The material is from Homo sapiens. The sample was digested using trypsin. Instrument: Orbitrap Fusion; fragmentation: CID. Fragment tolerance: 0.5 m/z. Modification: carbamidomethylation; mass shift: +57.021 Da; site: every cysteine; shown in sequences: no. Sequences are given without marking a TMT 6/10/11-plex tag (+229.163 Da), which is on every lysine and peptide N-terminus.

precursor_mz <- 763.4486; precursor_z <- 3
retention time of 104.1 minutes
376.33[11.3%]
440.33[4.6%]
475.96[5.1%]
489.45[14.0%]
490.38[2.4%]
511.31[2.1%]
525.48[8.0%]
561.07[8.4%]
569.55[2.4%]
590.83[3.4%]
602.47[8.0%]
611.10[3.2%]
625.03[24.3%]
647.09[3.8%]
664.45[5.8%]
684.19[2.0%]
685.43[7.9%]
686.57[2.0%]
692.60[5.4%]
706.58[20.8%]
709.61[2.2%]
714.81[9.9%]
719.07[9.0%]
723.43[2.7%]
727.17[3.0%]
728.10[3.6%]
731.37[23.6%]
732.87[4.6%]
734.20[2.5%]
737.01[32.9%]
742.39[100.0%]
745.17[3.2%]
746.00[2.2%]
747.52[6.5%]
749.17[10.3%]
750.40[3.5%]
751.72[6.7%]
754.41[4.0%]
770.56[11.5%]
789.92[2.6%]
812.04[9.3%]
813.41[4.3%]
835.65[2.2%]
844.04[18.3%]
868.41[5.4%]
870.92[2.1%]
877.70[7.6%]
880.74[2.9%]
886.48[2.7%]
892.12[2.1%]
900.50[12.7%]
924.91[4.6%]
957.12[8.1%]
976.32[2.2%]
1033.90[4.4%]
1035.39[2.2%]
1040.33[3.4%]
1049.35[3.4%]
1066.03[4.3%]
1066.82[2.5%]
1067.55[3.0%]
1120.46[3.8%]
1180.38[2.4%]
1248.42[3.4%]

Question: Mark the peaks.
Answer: 376.33 y1; 489.45 y2; 602.47 y3; 877.70 y5; 440.33 b3^2; 525.48 b5^2; 561.07 b6^2; 625.03 b7^2; 706.58 b8^2; 844.04 b10^2; 900.50 b11^2; 957.12 b12^2; 490.38 y2 isotope

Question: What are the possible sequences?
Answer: YKEAVAQYQM[Oxidation]IIK
ID confidence: secure, 99%
Alternatives: none in contention

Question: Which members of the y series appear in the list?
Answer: y1, y2, y3 and y5.